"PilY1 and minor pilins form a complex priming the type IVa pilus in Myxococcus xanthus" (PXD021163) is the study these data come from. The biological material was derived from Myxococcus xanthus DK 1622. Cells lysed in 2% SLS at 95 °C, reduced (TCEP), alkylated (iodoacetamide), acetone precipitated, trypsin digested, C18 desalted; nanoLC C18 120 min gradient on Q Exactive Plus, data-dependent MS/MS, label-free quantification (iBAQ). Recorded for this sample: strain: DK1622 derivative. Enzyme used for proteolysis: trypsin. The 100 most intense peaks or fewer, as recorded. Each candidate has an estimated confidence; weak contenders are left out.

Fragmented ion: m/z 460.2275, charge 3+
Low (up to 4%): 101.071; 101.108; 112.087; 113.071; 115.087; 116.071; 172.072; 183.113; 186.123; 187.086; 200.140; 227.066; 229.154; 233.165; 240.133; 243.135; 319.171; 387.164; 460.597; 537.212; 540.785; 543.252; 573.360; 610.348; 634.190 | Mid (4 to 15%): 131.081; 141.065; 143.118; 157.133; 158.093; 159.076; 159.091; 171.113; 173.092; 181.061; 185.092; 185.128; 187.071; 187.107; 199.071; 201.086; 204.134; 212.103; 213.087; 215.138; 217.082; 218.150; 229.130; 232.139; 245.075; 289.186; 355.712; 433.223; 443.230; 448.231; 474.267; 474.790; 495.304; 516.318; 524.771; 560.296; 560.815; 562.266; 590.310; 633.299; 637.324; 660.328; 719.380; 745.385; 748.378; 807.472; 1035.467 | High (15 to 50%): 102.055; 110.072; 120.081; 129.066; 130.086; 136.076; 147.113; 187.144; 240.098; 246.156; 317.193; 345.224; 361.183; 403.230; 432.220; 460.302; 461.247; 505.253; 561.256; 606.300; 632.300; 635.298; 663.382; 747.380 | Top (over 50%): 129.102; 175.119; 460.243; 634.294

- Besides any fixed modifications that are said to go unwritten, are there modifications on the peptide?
  No.

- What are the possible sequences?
  RAGYGELAEDAAR
Conf.: 99%
Not ruled out: none in contention

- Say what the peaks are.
  634.294 b6 | 175.119 y1 | 632.300 y6 | 246.156 y2 | 136.076 immonium Y | 102.055 immonium E | 432.220 y4 | 317.193 y3 | 747.380 b7 | 606.300 a6 | 505.253 b5 | 635.298 b6 M+1 | 719.380 a7 | 158.093 y1-NH3 | 633.299 y6 M+1 | 748.378 b7 M+1 | 448.231 b4 | 745.385 y7 | 229.130 y2-NH3 | 433.223 y4 M+1 | 112.087 immonium R-NH3 | 543.252 y5-H2O

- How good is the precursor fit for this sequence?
  Error in ppm: -2.2 (calculated m/z 460.2285).